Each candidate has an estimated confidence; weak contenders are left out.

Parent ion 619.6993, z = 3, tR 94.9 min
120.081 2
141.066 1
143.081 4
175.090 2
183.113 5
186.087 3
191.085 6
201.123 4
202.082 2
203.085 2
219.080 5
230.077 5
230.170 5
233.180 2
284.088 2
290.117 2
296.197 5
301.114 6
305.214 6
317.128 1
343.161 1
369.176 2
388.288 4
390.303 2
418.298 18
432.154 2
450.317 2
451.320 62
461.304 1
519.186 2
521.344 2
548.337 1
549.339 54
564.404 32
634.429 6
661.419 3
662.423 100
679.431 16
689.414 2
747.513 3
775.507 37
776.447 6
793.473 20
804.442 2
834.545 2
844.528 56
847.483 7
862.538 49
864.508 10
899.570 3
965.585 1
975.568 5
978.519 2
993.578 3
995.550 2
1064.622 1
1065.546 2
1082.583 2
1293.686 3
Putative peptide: [+304.2071]-LMLISMANDLK[+304.2071] [0.99]
Modified residues: a TMTpro tag on the N-terminus and a TMTpro tag on K11
Molecular formula: C70[13C]14H147N15[15N]4O22S2
Precursor mass error: +0.0 ppm
Explained intensity: 93%
From protein: Dehydrogenase/reductase 7 (Dhrs7, D4A0T8)
Location: 272-282
Taxon: Rattus norvegicus
Measured neutral mass: 1856.076 Da
Stretches of unproven order: none
Labelled peaks: 662.423 (b_3), 451.320 (y_1), 844.528 (b_5-H2O), 549.339 (b_2), 862.538 (b_5), 775.507 (b_4), 564.404 (y_2), 793.473 (y_4), 418.298 (b_1), 679.431 (y_3), 864.508 (y_5), 847.483 (y_5-NH3), 301.114 (internal AND), 305.214 (whole tag), 776.447 (y_4-NH3), 634.429 (a_3), 191.085 (internal SM-CO), 219.080 (internal SM), 230.077 (internal ND), 183.113 (internal IS-H2O), 975.568 (b_6-H2O), 201.123 (internal IS), 747.513 (a_4), 661.419 (y_3-H2O), 1293.686 (b_9), 186.087 (internal AN), 993.578 (b_6), 390.303 (a_1), 1082.583 (y_7), 175.090 (internal MA-CO), 521.344 (a_2), 1065.546 (y_7-NH3), 203.085 (internal MA), 290.117 (internal SMA), 834.545 (a_5), 995.550 (y_6), 432.154 (internal MAND), 978.519 (y_6-NH3), 202.082 (internal ND-CO), 317.128 (internal MAN), 1064.622 (b_7), 343.161 (internal NDL), 965.585 (a_6)

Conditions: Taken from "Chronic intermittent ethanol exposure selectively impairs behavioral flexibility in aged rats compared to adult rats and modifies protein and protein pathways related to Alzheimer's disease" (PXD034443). Sample origin: Rattus norvegicus. Digestion: trypsin. The mass spectrometer was Q Exactive HF.